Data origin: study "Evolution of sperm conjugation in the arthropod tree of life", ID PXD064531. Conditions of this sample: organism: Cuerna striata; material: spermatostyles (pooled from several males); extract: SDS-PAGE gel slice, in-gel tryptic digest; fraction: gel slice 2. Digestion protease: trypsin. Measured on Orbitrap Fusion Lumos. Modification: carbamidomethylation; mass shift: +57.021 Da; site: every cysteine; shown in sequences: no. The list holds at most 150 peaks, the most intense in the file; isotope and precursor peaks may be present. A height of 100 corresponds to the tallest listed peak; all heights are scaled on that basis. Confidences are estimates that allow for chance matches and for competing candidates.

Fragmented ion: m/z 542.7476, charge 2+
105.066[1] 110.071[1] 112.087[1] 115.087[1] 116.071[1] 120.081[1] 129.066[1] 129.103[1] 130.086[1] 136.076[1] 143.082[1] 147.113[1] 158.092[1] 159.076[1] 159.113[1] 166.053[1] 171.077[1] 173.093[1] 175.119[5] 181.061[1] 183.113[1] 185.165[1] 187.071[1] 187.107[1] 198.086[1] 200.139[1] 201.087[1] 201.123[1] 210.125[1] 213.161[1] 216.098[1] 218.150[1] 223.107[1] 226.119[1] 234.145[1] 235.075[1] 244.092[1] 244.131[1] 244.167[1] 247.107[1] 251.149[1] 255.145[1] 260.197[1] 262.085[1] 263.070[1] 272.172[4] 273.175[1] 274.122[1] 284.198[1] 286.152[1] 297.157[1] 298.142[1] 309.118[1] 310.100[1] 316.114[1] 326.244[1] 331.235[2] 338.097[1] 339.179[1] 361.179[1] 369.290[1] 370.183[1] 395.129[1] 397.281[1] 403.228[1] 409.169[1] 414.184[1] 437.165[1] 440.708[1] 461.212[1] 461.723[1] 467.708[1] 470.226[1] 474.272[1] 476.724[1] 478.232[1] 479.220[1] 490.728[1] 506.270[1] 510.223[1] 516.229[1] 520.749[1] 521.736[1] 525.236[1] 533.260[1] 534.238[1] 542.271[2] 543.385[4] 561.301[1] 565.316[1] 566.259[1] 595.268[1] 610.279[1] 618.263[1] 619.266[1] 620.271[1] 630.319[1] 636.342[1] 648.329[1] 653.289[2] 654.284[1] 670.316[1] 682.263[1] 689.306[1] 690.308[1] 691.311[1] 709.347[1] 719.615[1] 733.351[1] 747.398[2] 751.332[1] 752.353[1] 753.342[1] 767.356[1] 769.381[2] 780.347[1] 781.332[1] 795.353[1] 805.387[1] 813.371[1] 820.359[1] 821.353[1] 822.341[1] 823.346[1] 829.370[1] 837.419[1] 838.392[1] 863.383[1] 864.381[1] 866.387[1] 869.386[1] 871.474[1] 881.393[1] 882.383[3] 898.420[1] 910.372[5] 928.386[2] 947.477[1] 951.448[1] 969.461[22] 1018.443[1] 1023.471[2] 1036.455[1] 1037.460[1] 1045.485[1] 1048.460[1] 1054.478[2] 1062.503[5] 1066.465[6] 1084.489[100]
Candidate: DAEVSSAVER with a sodium ion in place of a proton (+21.982 Da) (unlocalised)
Posterior probability: 0.30
Neutral mass: 1083.481 Da
Peak annotations:
- y1, 175.12
- y3, 403.23
- y4, 474.27
- y5, 561.30
- y6, 648.33
- y7, 747.40
- y8, 898.42
- y9, 969.46
- b2, 187.07
- b3, 338.10
- b4, 437.17
- b7, 682.26
- b8, 781.33
- b9, 910.37
- y1-NH3, 158.09
- y2-H2O, 286.15
- y6-H2O, 630.32
- y8-NH3, 881.39
- y8-H2O^2, 440.71
- y9-H2O, 951.45
- y9-NH3^2, 476.72
- a2, 159.08
- a3, 310.10
- a4, 409.17
- a8, 753.34
- a9, 882.38
- parent-NH3^2, 534.24
- parent, 1084.49
- immonium R-NH3, 112.09